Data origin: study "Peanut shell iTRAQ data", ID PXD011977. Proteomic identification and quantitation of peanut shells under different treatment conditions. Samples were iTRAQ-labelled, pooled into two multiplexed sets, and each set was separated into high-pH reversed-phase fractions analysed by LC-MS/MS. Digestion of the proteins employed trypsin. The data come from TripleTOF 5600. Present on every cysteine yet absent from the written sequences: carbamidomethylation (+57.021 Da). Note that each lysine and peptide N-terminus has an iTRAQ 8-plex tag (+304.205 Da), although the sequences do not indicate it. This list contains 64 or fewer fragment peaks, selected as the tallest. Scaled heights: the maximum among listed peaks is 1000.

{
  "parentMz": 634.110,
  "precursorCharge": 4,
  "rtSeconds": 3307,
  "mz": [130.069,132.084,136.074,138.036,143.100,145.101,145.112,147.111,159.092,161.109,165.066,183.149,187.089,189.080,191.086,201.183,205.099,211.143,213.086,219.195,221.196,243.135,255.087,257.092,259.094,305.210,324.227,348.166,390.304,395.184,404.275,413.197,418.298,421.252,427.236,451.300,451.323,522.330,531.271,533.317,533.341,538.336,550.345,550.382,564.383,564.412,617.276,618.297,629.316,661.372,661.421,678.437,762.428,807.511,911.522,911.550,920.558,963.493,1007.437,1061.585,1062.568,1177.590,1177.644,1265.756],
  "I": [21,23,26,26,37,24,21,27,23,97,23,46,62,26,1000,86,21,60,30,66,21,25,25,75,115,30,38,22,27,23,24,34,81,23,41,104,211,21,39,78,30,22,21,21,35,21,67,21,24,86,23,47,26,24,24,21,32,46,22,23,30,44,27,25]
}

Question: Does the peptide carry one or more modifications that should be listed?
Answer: None.

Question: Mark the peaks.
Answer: 305.210: whole tag | 324.227: int(PLI) | 390.304: a1 | 418.298: b1 | 451.323: y1 | 533.317: b2 | 564.412: y2 | 661.372: b3 | 661.421: y3-NH3 | 678.437: y3 | 762.428: b4 | 920.558: y5 | 963.493: b6 | 1062.568: b7 | 1177.590: b8

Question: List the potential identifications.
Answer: LDQTSNVDPLILLENIK (confident)